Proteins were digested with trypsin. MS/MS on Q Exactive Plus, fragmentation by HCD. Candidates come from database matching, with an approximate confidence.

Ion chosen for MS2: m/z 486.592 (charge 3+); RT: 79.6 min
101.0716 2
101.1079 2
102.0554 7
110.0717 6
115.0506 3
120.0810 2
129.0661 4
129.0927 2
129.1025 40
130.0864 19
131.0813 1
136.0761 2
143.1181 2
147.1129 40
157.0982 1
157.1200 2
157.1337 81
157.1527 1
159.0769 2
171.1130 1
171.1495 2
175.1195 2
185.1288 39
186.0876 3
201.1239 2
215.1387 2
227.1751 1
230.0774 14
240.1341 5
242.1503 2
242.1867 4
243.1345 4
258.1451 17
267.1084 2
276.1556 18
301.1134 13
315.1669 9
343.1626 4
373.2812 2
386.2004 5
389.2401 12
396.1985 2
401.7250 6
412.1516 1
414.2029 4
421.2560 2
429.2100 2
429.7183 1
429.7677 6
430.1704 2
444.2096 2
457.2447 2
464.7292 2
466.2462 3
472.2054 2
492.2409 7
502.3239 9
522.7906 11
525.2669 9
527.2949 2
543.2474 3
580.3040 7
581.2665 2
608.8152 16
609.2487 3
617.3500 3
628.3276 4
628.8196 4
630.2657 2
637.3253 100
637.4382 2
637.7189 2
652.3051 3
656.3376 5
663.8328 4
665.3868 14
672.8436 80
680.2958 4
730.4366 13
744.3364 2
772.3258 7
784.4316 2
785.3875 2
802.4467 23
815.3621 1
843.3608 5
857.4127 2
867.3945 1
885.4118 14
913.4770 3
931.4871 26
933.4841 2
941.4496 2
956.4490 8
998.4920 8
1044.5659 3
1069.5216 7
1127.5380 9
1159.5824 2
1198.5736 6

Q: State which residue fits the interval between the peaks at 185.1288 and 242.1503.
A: Between the peaks lies a gap of 57.0215, matching glycine (G), for which the residue mass is 57.0215.

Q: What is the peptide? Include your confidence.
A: LAGGDIEHYLLEK, 0.99

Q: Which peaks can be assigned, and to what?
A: int(AG-CO) 101.0716, Imm-K 101.1079, Imm-E 102.0554, Imm-H 110.0717, int(GG) 115.0506, int(AG) 129.0661, y1-H2O 129.1025, y1-NH3 130.0864, Imm-Y 136.0761, y1 147.1129, a2 157.1337, b2 185.1288, int(AGG) 186.0876, int(IE-CO) 215.1387, int(LL) 227.1751, int(GGD) 230.0774, b3 242.1503, int(IE) 243.1345, y2-H2O 258.1451, int(EH) 267.1084, y2 276.1556, int(AGGD) 301.1134, int(GGDI) 343.1626, a5 386.2004, y3 389.2401, y6++ 401.7250, b5 414.2029, int(EHY) 430.1704, y7-H2O++ 457.2447, y7++ 466.2462, y4 502.3239, y8++ 522.7906, int(HYLL) 527.2949, y9++ 580.3040, y10++ 608.8152, y11++ 637.3253, y12-H2O++ 663.8328, y5 665.3868, y12++ 672.8436, y6-H2O 784.4316, y6 802.4467, y7-H2O 913.4770, y7 931.4871, b9 956.4490, y8 1044.5659